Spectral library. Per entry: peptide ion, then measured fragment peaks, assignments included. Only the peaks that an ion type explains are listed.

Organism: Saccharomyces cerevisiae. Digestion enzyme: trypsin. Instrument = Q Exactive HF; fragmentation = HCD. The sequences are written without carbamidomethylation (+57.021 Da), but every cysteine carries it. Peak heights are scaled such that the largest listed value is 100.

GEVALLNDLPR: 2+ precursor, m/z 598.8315
102.0553 24 imm(E)
159.0766 37 a2
175.1193 49 y1
187.0713 98 b2
255.1461 19 y2-NH3
258.1458 19 a3
272.1718 48 y2
286.1394 77 b3
300.1560 18 internal-EVA
341.2184 50 internal-LLN
357.1749 25 b4
385.2559 50 y3
614.3267 60 y5
727.4102 100 y6
840.4951 69 y7
911.5337 81 y8
Estimated confidence: probable